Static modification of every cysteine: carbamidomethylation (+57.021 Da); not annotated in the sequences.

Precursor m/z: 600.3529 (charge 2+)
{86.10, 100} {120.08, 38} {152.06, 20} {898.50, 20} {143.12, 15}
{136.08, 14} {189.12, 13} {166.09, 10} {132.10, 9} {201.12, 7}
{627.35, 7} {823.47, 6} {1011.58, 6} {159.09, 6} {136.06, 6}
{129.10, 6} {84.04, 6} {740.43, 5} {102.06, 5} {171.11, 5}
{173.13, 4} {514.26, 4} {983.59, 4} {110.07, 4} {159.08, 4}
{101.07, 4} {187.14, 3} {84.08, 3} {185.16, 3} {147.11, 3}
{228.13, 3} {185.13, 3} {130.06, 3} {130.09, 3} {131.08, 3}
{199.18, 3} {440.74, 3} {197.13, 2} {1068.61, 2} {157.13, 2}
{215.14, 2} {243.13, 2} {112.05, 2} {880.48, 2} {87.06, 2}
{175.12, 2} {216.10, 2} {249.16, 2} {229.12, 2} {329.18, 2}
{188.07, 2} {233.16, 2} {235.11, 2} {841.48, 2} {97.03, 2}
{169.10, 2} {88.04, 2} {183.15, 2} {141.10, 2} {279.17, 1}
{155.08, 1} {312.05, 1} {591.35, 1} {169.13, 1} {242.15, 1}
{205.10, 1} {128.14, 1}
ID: RLEDILTGLGL
Confidence in the match: secure
Competing matches: n/a
Mass error: -0.7 ppm | Intensity explained: 56% | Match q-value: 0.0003 | Source protein: Haloacid dehalogenase-like hydrolase domain-containing protein 3 (Hdhd3, Q9CYW4) | Taxon: Mus musculus | Observed mass: 1198.691 Da | Order not fixed by the main ion series: R1-D4
Marked peaks: [(132.10, "y(1)+"), (189.12, "y(2)+"), (514.26, "b(4)+"), (627.35, "b(5)+"), (740.43, "b(6)+"), (841.48, "b(7)+"), (898.50, "b(8)+"), (1011.58, "b(9)+"), (1068.61, "b(10)+"), (171.11, "y(2)-H2O+"), (823.47, "b(7)-H2O+"), (880.48, "b(8)-H2O+"), (440.74, "b(8)-H2O++"), (983.59, "a(9)+"), (591.35, "prec-H2O++"), (131.08, "internal TG-CO"), (159.08, "internal TG"), (187.14, "internal LT-CO"), (197.13, "internal LT-H2O"), (201.12, "internal DI-CO"), (215.14, "internal LT"), (228.13, "internal GLG"), (229.12, "internal DI"), (243.13, "internal LE"), (329.18, "internal TGLG"), (84.04, "imm. E-H2O"), (86.10, "imm. L/I"), (88.04, "imm. D"), (102.06, "imm. E")]

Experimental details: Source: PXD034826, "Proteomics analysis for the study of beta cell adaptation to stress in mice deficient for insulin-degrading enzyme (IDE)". Sample species: Mus musculus. Sample conditions: strain: NOD; material: pancreatic islets. Cleavage enzyme: trypsin. MS used: timsTOF. Processing: isotope clusters collapsed and converted to charge 1; other peaks left as measured.